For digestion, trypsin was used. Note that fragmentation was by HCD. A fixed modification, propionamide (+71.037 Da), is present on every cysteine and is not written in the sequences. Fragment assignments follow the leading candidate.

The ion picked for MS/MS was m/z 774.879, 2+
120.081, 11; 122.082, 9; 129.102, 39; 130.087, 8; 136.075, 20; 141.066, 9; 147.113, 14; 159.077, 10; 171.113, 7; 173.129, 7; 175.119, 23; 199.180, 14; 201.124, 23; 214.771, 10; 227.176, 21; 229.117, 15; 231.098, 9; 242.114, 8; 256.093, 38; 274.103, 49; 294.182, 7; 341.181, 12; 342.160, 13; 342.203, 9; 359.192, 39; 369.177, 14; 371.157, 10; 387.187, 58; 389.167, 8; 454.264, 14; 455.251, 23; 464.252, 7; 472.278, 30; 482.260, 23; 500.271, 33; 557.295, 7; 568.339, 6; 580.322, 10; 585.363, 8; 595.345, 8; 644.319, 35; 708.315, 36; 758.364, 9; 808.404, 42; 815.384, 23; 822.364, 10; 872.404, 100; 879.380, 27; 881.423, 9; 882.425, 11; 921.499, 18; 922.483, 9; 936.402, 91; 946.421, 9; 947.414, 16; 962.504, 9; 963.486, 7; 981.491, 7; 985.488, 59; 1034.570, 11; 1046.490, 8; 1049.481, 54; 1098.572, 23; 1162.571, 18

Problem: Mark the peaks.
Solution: y1 +R 175.12 | y6 708.32 | y7 +N 822.36 | y8 +G 879.38 | y9 +G 936.40 | y10 +L 1049.48 | y11 +L 1162.57 | b2 +GT 159.08 | b3 +D 274.10 | b4 +I 387.19 | b5 +L 500.27 | y6-64 644.32 | y7-64 758.36 | y8-64 815.38 | y9-64 872.40 | y10-64 985.49 | y11-64 1098.57 | b2-18 141.07 | b3-18 256.09 | b4-18 369.18 | b5-18 482.26 | b6-18 595.35 | a4 359.19 | a5 472.28 | internal-DIL 342.20

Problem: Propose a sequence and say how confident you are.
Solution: GTDILLGGNPAM(ox)M(ox)AR
Posterior probability: 99%
Not ruled out: none close

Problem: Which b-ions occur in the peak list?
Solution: b2, b3, b4 and b5.